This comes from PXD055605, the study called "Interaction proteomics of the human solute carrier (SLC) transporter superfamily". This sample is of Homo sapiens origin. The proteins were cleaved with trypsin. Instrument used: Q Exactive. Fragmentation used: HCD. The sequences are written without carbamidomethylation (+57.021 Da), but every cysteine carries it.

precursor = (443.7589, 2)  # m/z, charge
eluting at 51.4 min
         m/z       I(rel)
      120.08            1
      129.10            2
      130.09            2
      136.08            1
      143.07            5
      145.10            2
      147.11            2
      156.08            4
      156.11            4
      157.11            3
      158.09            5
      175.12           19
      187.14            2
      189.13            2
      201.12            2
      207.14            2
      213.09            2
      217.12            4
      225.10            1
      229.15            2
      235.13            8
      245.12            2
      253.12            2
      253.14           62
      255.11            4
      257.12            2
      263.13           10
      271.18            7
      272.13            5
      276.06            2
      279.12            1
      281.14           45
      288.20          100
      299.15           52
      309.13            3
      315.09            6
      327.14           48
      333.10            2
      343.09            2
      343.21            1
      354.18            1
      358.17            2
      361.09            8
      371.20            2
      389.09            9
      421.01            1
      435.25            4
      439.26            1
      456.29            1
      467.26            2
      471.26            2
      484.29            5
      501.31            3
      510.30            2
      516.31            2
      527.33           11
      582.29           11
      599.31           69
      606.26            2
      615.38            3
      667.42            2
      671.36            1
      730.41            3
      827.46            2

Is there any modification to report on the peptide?
The answer is no.

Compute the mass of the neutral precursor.
It comes to 885.503 Da, via (m/z − 1.00728) × 2.

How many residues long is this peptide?
Residues: 7.

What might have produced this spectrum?
- RDVLDLR, high

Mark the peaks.
157.11 -> y1-H2O+; 158.09 -> y1-NH3+; 175.12 -> y1+; 255.11 -> b2-NH3+; 271.18 -> y2-NH3+; 272.13 -> b2+; 288.20 -> y2+; 343.21 -> a3+; 354.18 -> b3-NH3+; 371.20 -> b3+; 435.25 -> parent-NH3++; 456.29 -> a4+; 467.26 -> b4-NH3+; 484.29 -> b4+; 516.31 -> y4+; 582.29 -> b5-NH3+; 599.31 -> b5+; 615.38 -> y5+; 730.41 -> y6+